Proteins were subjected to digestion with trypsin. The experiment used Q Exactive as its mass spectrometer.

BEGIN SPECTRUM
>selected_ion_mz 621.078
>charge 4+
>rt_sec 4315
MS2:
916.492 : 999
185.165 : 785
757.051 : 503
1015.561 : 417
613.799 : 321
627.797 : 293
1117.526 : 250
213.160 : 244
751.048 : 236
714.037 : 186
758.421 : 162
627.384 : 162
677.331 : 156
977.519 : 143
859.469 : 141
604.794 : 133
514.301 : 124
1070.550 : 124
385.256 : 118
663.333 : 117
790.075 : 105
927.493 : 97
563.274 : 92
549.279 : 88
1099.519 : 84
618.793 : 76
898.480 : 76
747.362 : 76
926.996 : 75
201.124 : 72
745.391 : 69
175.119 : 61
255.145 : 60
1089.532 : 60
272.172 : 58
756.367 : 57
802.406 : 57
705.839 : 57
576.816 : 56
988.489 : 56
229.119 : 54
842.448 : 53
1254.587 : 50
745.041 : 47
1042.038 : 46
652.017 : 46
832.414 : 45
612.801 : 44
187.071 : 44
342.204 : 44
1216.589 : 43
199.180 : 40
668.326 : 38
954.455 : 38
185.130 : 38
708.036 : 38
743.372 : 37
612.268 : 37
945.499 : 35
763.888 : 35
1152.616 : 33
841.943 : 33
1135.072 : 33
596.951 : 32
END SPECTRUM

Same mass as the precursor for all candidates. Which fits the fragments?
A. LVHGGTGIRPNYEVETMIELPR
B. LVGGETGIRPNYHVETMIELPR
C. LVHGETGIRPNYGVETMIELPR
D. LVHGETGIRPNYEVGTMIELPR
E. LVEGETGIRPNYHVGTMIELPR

LVEGETGIRPNYHVGTMIELPR, labeled E.

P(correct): 99%
Peak identities: 175.119 is y(1), 185.165 is a(2), 187.071 is int EG, 201.124 is int VE-28, 213.160 is b(2), 229.119 is int VE, 255.145 is y(2)-17, 272.172 is y(2), 342.204 is b(3), 385.256 is y(3), 514.301 is y(4), 576.816 is y(10)^2+, 627.384 is y(5), 652.017 is y(17)^3+, 668.326 is b(7)-18, 714.037 is y(19)^3+, 757.051 is y(20)^3+, 758.421 is y(6), 763.888 is y(13)^2+, 790.075 is y(21)^3+, 841.943 is y(14)^2+, 842.448 is y(7)-17, 859.469 is y(7), 898.480 is y(15)^2+, 916.492 is y(8), 926.996 is y(16)^2+, 927.493 is y(16)^2+ M+1, 977.519 is y(17)^2+, 1015.561 is y(9), 1042.038 is y(18)^2+, 1070.550 is y(19)^2+, 1135.072 is y(20)^2+, 1152.616 is y(10)